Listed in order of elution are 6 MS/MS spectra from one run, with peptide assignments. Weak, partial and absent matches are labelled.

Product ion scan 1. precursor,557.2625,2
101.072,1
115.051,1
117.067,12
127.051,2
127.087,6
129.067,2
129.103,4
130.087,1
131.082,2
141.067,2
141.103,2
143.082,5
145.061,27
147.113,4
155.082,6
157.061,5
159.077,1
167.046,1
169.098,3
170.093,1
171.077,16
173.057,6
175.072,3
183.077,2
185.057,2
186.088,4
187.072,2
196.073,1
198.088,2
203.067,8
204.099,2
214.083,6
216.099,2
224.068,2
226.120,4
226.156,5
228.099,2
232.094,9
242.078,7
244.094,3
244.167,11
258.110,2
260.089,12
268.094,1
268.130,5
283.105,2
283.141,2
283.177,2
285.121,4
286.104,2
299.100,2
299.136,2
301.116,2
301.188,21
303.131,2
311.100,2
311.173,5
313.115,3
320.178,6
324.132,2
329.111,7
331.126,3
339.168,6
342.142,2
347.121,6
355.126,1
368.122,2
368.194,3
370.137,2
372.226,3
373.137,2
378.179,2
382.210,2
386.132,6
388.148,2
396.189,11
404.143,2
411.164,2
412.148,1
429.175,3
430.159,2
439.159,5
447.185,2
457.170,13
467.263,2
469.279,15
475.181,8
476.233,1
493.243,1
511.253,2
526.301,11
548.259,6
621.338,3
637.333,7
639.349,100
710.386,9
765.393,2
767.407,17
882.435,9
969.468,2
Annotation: y1 = 147.113, y2 = 244.167, y3 = 301.188, y4 = 372.226, y5 = 469.279, y6 = 526.301, y7 = 639.349, y7^2 = 320.178, y8 = 710.386, y9 = 767.407, y10 = 882.435, y11 = 969.468, b2 = 145.061, b3 = 232.094, b4 = 347.121, b5 = 404.143, b6 = 475.181, y1-H2O = 129.103, y1-NH3 = 130.087, y2-H2O = 226.156, y3-H2O = 283.177, y11-H2O^2 = 476.233, b2-H2O = 127.051, b3-H2O = 214.083, b4-H2O = 329.111, b5-H2O = 386.132, b6-H2O = 457.170, a2 = 117.067, a3 = 204.099, a6 = 447.185, precursor-H2O^2 = 548.259, internal GA-CO = 101.072, internal GP-CO = 127.087, internal GA = 129.067, internal PA-CO = 141.103, internal P(ox)G-CO = 143.082, internal GP = 155.082, internal PA = 169.098, internal P(ox)G = 171.077, internal DG = 173.057, internal SD-CO = 175.072, internal SD-H2O = 185.057, internal SD = 203.067, internal GPA = 226.120, internal GSD-H2O = 242.078, internal DGA = 244.094, internal GSD = 260.089, internal P(ox)GP = 268.130, internal GPAG = 283.141, internal GAP(ox)G = 299.136, internal SDGA = 331.126, internal AP(ox)GP = 339.168, internal P(ox)GPAG = 396.189, internal P(ox)GPAGP = 493.243
First choice: SGSDGAP(ox)GPAGPK
ID confidence: 0.90
Mods: oxidation on P7
Mass error: +0.6 ppm
Order taken from the database: S1-G2

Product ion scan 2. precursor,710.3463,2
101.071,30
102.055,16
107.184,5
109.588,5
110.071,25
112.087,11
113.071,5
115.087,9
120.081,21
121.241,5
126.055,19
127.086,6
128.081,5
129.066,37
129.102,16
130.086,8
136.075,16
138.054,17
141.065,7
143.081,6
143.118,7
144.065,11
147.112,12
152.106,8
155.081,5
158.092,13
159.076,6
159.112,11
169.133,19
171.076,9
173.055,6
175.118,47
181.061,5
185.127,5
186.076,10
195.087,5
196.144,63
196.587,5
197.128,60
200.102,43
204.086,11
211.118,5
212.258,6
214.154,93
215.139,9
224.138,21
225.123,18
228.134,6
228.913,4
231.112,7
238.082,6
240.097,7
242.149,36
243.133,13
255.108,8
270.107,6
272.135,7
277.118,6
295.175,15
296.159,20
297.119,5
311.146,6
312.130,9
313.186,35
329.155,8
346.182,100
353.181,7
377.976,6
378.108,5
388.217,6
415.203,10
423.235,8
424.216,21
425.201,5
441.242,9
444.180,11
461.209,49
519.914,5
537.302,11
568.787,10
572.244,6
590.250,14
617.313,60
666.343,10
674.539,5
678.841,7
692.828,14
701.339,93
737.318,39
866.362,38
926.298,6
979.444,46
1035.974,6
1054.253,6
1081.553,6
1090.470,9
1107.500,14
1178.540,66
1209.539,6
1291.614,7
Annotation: y1 = 175.118, y3 = 346.182, y4 = 461.209, y5 = 590.250, y6 = 737.318, y7 = 866.362, y8 = 979.444, y9 = 1107.500, y10 = 1178.540, y11 = 1291.614, b2 = 242.149, b3 = 313.186, b4 = 441.242, y1-NH3 = 158.092, y2-NH3 = 272.135, y3-NH3 = 329.155, y4-NH3 = 444.180, y5-H2O = 572.244, y9-NH3 = 1090.470, b2-H2O = 224.138, b2-NH3 = 225.123, b3-H2O = 295.175, b3-NH3 = 296.159, b4-H2O = 423.235, b4-NH3 = 424.216, b5-NH3 = 537.302, b6-NH3 = 666.343, a1 = 101.071, a2 = 214.154, precursor-H2O^2 = 701.339, internal N(deam)G = 173.055, internal IA = 185.127, internal AQ = 200.102, internal LE-CO = 215.139, internal LE = 243.133, internal EF = 277.118, imm. E = 102.055, imm. R-NH3 = 112.087, imm. F = 120.081
First choice: QIAQLEFEN(deam)GNR
ID confidence: 0.99
Mods: deamidation on N9
Mass error: -0.7 ppm
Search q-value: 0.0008
Order taken from the database: G10-N11

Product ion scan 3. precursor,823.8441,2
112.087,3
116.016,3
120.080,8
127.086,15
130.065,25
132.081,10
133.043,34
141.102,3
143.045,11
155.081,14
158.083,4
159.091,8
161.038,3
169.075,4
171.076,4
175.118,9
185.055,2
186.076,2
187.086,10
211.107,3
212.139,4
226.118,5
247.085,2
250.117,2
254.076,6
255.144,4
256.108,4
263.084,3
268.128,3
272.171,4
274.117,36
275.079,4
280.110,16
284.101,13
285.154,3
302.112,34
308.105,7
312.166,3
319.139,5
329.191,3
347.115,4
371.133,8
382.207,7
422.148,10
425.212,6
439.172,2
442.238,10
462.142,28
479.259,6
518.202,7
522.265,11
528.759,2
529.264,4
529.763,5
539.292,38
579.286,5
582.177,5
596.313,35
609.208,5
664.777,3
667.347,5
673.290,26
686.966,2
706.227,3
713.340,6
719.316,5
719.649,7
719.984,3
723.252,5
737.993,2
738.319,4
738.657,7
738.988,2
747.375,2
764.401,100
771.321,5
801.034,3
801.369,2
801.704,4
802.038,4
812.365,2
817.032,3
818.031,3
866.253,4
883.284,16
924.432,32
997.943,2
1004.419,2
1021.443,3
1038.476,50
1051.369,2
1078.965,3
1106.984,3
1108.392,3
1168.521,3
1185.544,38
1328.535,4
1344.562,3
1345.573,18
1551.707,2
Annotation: y1 = 175.118, y2 = 272.171, y3 = 329.191, y4 = 442.238, y5 = 539.292, y6 = 596.313, y7 = 667.347, y8 = 764.401, y9 = 924.432, y10 = 1038.476, y11 = 1185.544, y12 = 1345.573, y12^2 = 673.290, b2 = 302.112, b3 = 462.142, b4 = 609.208, b5 = 723.252, b6 = 883.284, b8 = 1051.369, b9 = 1108.392, y2-NH3 = 255.144, y3-NH3 = 312.166, y4-NH3 = 425.212, y5-NH3 = 522.265, y6-NH3 = 579.286, y8-NH3 = 747.375, y10-NH3 = 1021.443, y11-NH3 = 1168.521, y12-NH3 = 1328.535, y12-NH3^2 = 664.777, b2-H2O = 284.101, b5-NH3 = 706.227, b6-NH3 = 866.253, a2 = 274.117, internal GP-CO = 127.086, internal GP = 155.081, internal P(ox)G = 171.076, internal PP(ox) = 211.107, internal PAG = 226.118, internal NC(cam)-CO = 247.085, internal GPP(ox) = 268.128, internal NC(cam) = 275.079, internal C(cam)F-CO = 280.110, internal C(cam)F = 308.105, internal WC(cam) = 347.115, internal C(cam)FN = 422.148, internal C(cam)FNC(cam) = 582.177, imm. R-NH3 = 112.087, imm. F = 120.080, imm. C(cam) = 133.043, imm. W = 159.091
First choice: DWC(cam)FNC(cam)PAGPP(ox)GPR
ID confidence: 0.90
Mods: carbamidomethylation on C3, carbamidomethylation on C6 and oxidation on P11
Mass error: -1.8 ppm
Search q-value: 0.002
Order taken from the database: D1-W2

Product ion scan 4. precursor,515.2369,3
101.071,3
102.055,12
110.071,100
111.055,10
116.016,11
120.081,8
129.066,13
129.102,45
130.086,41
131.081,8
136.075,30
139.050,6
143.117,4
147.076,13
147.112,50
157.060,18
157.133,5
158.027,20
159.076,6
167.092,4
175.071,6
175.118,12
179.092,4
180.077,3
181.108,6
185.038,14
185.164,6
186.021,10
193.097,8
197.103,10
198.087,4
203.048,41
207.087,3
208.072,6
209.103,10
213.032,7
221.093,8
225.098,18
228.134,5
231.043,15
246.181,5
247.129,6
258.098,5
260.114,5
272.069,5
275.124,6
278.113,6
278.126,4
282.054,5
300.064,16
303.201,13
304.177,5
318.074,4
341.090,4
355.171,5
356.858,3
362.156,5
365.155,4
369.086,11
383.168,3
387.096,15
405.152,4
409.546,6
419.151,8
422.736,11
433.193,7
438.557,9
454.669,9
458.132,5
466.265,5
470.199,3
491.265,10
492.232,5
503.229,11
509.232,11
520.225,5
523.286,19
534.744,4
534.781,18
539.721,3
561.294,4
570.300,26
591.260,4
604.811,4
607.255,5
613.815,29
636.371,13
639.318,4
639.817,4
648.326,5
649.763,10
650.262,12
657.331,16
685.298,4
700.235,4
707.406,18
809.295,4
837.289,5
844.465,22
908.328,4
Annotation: y1 = 147.112, y2 = 246.181, y3 = 303.201, y4 = 466.265, y5 = 523.286, y6 = 636.371, y7 = 707.406, y8 = 844.465, y8^2 = 422.736, y9^2 = 491.265, y10^2 = 534.781, y11^2 = 570.300, y12^2 = 613.815, y12^3 = 409.546, y13^2 = 657.331, y13^3 = 438.557, b2 = 231.043, b3 = 318.074, b7 = 700.235, b8 = 837.289, b8^2 = 419.151, b9 = 908.328, b9^2 = 454.669, b11^2 = 539.721, b13^2 = 649.763, y1-H2O = 129.102, y1-NH3 = 130.086, y11-H2O^2 = 561.294, y12-H2O^2 = 604.811, y13-H2O^2 = 648.326, b2-H2O = 213.032, b3-H2O = 300.064, b4-H2O = 387.096, b5-H2O = 458.132, a1 = 116.016, a2 = 203.048, a8 = 809.295, precursor-H2O^3 = 509.232, internal SA-CO = 131.081, internal SS-CO = 147.076, internal SS-H2O = 157.060, internal SA = 159.076, internal SS = 175.071, internal HA-CO = 181.108, internal GY-CO = 193.097, internal SH-CO = 197.103, internal SH-H2O = 207.087, internal HA = 209.103, internal GY = 221.093, internal SH = 225.098, internal HH-CO = 247.129, internal HH = 275.124, internal GYG = 278.113, internal SHH = 362.156, internal SASH = 383.168, internal ASHH = 433.193, imm. H = 110.071, imm. Y = 136.075, b13^2+i = 650.262
First choice: C(pyrocam)SSSASHHALGYGVK
ID confidence: 0.75

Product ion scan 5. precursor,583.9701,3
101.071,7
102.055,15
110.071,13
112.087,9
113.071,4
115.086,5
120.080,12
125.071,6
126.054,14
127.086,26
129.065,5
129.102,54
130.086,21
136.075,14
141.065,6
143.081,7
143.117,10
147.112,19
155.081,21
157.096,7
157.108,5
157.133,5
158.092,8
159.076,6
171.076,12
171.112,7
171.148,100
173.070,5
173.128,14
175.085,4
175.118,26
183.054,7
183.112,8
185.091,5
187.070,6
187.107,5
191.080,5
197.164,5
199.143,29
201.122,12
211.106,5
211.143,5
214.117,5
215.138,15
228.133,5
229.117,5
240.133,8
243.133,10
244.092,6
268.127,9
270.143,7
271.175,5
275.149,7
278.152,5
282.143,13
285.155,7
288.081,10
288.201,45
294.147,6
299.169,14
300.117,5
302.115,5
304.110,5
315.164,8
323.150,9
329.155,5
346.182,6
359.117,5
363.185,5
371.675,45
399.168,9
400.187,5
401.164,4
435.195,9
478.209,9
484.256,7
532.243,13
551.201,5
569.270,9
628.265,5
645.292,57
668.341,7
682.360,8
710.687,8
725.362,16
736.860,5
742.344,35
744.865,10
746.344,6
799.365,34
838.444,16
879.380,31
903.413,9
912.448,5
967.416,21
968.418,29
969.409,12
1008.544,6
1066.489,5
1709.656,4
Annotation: y1 = 175.118, y3 = 346.182, y5 = 532.243, y6 = 645.292, y6^2 = 323.150, y7 = 742.344, y7^2 = 371.675, y8 = 799.365, y8^2 = 400.187, y9 = 912.448, b2 = 157.096, b7 = 668.341, b8 = 725.362, b9 = 838.444, b11 = 1008.544, y1-H2O = 157.108, y1-NH3 = 158.092, y3-NH3 = 329.155, y6-NH3 = 628.265, a2 = 129.102, internal GPP(ox) = 268.127, internal P(ox)GE = 300.117, internal P(ox)GM = 302.115, internal PP(ox)GM = 399.168, internal PP(ox)GMIG = 569.270, imm. E = 102.055, imm. R-NH3 = 112.087
First choice: VGPP(ox)GMIGLIGPP(ox)GENGR
ID confidence: 0.55
Also possible: VGP(ox)PGMIGLIGPP(ox)GENGR (confidence 0.15); VGPPGM(ox)IGLIGPP(ox)GENGR (confidence 0.05)
Same sequence; the site is what is uncertain.

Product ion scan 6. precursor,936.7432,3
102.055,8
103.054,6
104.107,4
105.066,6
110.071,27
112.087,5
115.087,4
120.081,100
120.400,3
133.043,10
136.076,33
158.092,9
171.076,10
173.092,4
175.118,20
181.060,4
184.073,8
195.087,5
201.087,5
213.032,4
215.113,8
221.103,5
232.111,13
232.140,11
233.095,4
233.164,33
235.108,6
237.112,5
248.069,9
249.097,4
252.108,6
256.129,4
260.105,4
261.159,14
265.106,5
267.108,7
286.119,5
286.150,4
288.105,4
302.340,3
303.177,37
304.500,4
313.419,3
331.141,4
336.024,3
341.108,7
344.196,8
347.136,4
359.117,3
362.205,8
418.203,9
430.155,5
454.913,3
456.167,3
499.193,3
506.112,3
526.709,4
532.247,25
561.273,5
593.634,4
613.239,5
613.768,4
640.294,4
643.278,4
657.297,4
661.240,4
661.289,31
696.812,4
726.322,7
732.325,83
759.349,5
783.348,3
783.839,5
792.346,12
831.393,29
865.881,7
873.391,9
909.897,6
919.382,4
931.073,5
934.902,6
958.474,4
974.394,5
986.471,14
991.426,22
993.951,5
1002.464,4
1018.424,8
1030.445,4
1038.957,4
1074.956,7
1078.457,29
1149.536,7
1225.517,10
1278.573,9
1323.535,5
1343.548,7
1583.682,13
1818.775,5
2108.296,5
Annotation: y1 = 175.118, y2 = 232.140, y3 = 303.177, y4 = 418.203, y5 = 532.247, y6 = 661.289, y7 = 732.325, y8 = 831.393, y9 = 991.426, y10 = 1078.457, y11 = 1225.517, b2 = 261.159, b3 = 362.205, b6 = 759.349, b8 = 873.391, b9 = 986.471, b10 = 1149.536, b11 = 1278.573, y1-NH3 = 158.092, y2-NH3 = 215.113, y3-NH3 = 286.150, y6-H2O = 643.278, y9-NH3 = 974.394, y12-NH3 = 1323.535, b3-H2O = 344.196, a2 = 233.164, a9 = 958.474, internal AE-CO = 173.092, internal HG = 195.087, internal AE = 201.087, internal C(cam)V-CO = 232.111, internal TM = 233.095, internal FS = 235.108, internal SC(cam) = 248.069, internal EH-H2O = 249.097, internal HGG = 252.108, internal C(cam)V = 260.105, internal EH = 267.108, internal C(cam)VA = 331.141, internal END-H2O = 341.108, internal SC(cam)V = 347.136, internal END = 359.117, internal AEND = 430.155, internal TMEH = 499.193, imm. E = 102.055, imm. H = 110.071, imm. R-NH3 = 112.087, imm. F = 120.081, imm. C(cam) = 133.043, imm. Y = 136.076
First choice: FITMEHGGLYESTN(deam)FSC(cam)VAENDAGR isolated at M+2
ID confidence: 0.90
Mods: deamidation on N14 and carbamidomethylation on C17
Order taken from the database: F1-I2, M4-H6, S12-N14

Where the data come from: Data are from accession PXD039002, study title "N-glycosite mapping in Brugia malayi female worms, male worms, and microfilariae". This sample is of Brugia malayi origin. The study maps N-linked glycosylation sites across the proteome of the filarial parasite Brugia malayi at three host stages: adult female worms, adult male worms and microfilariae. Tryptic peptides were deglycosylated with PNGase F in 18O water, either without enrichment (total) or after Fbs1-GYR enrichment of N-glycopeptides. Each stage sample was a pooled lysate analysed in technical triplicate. Proteins were cut into peptides with trypsin. Run on Q Exactive.